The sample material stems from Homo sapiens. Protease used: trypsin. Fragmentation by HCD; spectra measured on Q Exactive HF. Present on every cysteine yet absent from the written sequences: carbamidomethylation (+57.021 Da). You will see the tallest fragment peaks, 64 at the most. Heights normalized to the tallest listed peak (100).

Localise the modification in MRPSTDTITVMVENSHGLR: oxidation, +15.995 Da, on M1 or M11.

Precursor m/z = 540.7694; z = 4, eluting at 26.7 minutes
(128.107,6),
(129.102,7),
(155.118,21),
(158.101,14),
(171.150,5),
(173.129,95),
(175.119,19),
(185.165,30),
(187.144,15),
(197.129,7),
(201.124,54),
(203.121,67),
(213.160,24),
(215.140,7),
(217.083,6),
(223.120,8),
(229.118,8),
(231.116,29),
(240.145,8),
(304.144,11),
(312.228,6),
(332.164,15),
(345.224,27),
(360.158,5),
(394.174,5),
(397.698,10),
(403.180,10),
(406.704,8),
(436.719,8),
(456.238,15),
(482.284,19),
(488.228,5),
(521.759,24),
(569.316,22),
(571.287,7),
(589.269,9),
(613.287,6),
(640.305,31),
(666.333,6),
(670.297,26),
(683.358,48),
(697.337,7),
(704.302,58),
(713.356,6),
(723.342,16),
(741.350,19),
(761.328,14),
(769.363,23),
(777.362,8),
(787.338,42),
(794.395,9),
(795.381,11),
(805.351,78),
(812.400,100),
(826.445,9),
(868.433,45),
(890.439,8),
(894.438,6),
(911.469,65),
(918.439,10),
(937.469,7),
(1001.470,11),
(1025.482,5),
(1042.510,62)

Site assignment: M1 (M(+15.99)RPSTDTITVMVENSHGLR). Placement on M1 fits b6 at 704.302, b7 at 805.351 and y9 at 1042.510; placement on M11 does not.

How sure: high, 99%
Assigned peaks:
  173.129 int TV-28
  175.119 y1
  187.144 int TI-28
  197.129 int TI-18
  201.124 int TV
  203.121 int VM-28
  215.140 int TI
  217.083 int TD
  229.118 int VE
  231.116 int VM
  240.145 b2-64
  304.144 b2
  332.164 int TVM
  345.224 y3
  360.158 int MVE
  394.174 b7-18(2+)
  397.698 y7-18(2+)
  403.180 b7(2+)
  406.704 y7(2+)
  456.238 y8(2+)
  482.284 y4
  488.228 b4
  521.759 y9(2+)
  569.316 y5
  571.287 y10(2+)
  640.305 b6-64
  666.333 y6-17
  683.358 y6
  704.302 b6
  741.350 b7-64
  787.338 b7-18
  794.395 y7-18
  795.381 y7-17
  805.351 b7
  812.400 y7
  890.439 a8
  894.438 y8-17
  911.469 y8
  918.439 b8
  1001.470 b9-18
  1025.482 y9-17
  1042.510 y9